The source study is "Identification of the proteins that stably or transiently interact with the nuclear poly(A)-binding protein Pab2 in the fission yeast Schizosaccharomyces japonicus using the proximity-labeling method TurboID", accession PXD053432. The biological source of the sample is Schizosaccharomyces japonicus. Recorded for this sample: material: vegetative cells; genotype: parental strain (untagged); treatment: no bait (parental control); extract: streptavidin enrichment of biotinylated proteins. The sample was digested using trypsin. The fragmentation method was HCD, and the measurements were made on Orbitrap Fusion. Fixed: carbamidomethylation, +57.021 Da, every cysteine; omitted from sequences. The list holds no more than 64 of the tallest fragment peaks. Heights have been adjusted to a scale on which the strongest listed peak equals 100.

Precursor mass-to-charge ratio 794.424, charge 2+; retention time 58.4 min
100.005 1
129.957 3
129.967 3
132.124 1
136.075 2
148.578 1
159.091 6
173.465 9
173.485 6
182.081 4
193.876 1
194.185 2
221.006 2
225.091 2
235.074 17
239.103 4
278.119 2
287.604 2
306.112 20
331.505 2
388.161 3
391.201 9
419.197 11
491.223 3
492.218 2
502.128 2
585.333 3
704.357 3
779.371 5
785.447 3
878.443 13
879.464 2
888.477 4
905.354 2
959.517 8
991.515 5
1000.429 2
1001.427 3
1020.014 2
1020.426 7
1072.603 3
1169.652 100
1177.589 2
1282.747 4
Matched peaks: b2 235.074, a3 278.119, b3 306.112, a4 391.201, b4 419.197, y11++ 585.333, y6 704.357, y8 888.477, y9 959.517, y10 1072.603, y11 1169.652, y12 1282.747
Peptide call: M[Oxidation]SAIPIAAILEETGR (high)
Calculated monoisotopic mass: 1586.8338 Da | Bond coverage: 7 of 14 | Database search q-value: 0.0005 | Source protein: Phosphotransferase (hxk2, B6K6Z4) | Protein's organism: Schizosaccharomyces japonicus | Precursor neutral mass: 1586.833 Da | Residues the ladder does not order: M1-S2, A8-I9, L10-R15